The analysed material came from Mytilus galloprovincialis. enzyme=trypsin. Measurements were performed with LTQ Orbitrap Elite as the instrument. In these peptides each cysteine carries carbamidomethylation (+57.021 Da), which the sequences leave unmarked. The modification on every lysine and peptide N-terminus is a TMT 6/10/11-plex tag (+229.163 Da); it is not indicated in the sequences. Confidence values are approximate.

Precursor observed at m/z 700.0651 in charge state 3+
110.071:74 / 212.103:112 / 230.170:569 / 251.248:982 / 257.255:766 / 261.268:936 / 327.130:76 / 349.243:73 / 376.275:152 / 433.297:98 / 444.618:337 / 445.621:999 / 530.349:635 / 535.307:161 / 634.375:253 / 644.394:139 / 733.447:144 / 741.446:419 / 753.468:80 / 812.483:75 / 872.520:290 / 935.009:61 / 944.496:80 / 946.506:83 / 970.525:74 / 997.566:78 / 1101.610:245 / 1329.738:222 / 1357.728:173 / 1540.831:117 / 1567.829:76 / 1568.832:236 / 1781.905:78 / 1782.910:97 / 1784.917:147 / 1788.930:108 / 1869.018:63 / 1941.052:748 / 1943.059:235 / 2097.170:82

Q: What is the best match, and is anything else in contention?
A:
#1 FSAVVRPDNAAPNPGK (prob. 99%)

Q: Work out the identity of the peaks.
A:
ion	m/z
whole tag	230.17
internal PDN	327.13
a1	349.24
y1	376.28
y2	433.30
y3	530.35
b3	535.31
b4	634.38
y4	644.39
b5	733.45
y5	741.45
y6	812.48
b6-NH3	872.52
y8	997.57
b13	1568.83

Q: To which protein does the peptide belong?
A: LsmAD domain-containing protein (MGAL_10B049031, A0A8B6FF92), residues 55 to 70.

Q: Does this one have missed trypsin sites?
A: No site was missed.